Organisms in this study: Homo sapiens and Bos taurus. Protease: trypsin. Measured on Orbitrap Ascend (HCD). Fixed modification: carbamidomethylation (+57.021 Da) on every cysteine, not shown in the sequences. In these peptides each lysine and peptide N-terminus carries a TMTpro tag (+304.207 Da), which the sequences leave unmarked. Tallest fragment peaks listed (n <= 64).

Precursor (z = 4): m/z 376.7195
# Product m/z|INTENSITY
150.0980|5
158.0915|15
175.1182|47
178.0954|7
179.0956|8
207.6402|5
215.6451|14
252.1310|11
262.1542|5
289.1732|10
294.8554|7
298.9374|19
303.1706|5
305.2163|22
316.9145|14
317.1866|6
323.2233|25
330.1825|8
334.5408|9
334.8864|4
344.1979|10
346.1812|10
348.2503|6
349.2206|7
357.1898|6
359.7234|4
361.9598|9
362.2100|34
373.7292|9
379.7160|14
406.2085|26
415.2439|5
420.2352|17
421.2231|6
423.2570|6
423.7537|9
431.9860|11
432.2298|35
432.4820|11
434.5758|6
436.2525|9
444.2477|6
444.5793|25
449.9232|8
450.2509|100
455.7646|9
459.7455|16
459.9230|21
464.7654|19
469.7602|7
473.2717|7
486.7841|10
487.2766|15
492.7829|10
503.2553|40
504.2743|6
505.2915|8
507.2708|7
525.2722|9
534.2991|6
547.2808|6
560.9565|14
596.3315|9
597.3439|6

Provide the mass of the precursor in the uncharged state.
Evaluating 4 × (m/z − 1.00728) gives 1502.849 Da.

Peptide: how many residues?
Residue count: 11.

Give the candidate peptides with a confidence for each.
DRGLVRPGSSR (confidence 99%)

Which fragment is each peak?
158.09 = y1-NH3+; 175.12 = y1+; 252.13 = y5++; 262.15 = y2+; 317.19 = b3++; 330.18 = y6++; 334.54 = b6+++; 362.21 = y10+++; 373.73 = b4++; 379.72 = y7++; 406.21 = y4+; 420.24 = b1+; 423.26 = b5++; 436.25 = y8++; 455.76 = y9-H2O++; 464.77 = y9++; 503.26 = y5+; 534.30 = y10-NH3++

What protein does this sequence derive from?
YLP motif-containing protein 1 (YLPM1, P49750, Homo sapiens), residues 1080 to 1090.

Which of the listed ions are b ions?
b1, b3, b4, b5 and b6.